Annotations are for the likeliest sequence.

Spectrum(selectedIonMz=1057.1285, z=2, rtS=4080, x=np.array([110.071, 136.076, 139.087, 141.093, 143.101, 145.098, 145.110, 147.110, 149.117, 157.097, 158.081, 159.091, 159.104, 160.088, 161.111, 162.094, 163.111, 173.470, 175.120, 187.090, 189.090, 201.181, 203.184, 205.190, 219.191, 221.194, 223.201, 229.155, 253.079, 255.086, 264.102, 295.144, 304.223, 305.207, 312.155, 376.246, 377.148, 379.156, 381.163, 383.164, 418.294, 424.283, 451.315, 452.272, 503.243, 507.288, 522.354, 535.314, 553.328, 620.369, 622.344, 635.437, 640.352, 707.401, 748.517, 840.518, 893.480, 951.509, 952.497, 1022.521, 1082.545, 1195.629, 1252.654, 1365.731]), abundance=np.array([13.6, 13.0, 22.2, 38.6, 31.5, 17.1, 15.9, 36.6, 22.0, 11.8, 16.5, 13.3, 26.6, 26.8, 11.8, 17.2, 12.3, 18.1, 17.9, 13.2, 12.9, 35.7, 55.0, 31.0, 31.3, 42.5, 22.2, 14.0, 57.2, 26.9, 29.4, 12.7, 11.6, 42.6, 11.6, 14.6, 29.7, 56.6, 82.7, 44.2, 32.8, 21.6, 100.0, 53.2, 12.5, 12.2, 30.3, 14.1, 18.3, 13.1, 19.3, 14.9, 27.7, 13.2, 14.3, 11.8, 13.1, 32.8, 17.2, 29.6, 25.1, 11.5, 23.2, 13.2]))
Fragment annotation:
  312.16 internal PVD
  424.28 a1
  451.32 y1
  522.35 y2
  535.31 b2-H2O
  553.33 b2
  622.34 b3-H2O
  635.44 y3
  640.35 b3
  748.52 y4
  951.51 b6
  1082.55 b7
  1195.63 b8
  1252.65 b9
  1365.73 b10
Candidate: [iTRAQ8plex]-FTSPVDMLGILLAK[iTRAQ8plex]
Probability: 0.99
Formula: C84[13C]14H165N21[15N]2O25S
Precursor error: -2.5 ppm
Matched intensity: 23%
Bond coverage: 10 of 13
Precursor neutral mass: 2112.242 Da
Order not shown by the fragments: F1-T2, P4-D6

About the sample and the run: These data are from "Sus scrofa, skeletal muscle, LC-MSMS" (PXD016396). Sample: Sus scrofa domesticus. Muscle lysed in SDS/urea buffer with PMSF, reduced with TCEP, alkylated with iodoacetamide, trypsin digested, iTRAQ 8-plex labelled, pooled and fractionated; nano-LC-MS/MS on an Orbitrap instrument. The sample: run type: fraction series; strain: Duroc x Landrace x Large White crossbred; material: longissimus dorsi skeletal muscle; multiplexed diets: control (1.31% lysine), lysine deficiency (0.83% lysine), lysine rescue, pooled reference; fraction: 14. Digestion was done with trypsin. The spectra come from Orbitrap Fusion, and fragmentation was by HCD.